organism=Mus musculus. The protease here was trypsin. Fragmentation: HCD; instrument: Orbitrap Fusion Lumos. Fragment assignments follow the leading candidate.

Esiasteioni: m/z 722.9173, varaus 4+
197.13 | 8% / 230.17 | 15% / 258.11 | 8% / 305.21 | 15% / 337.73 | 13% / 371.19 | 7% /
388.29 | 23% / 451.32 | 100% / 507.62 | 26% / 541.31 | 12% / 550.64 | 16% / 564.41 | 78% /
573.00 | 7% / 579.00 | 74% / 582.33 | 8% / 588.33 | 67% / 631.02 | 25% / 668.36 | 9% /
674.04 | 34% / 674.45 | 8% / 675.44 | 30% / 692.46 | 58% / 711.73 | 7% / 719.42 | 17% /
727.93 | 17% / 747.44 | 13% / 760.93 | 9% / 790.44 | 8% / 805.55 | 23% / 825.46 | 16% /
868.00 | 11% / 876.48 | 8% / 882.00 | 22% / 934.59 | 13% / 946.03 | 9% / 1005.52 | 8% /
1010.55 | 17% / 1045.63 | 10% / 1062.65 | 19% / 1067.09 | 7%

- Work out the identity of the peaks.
  451.32 (y1 +K[TMTpro]); 564.41 (y2 +L); 692.46 (y3 +Q); 805.55 (y4 +I); 934.59 (y5 +E); 1062.65 (y6 +Q); 747.44 (b4); 876.48 (b5 +E); 1005.52 (b6 +E); 719.42 (b7++ +K[TMTpro]); 674.45 (y3-H2O); 675.44 (y3-NH3); 1045.63 (y6-NH3); 258.11 (int. QE); 371.19 (int. EIQ); 305.21 (cleaved tag)

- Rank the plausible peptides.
  - AQK[TMTpro]DEEK[TMTpro]M[Oxidation]EIQEIQLK[TMTpro], 90%

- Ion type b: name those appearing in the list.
  b4, b5, b6 and b7.

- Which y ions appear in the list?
  y1, y2, y3, y4, y5 and y6.

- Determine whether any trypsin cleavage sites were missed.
  2, located after K3 and K7.

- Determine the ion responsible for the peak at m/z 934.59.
  Ion y5 is the peak at m/z 934.59: the last 5 residues (EIQLK), charge 1+.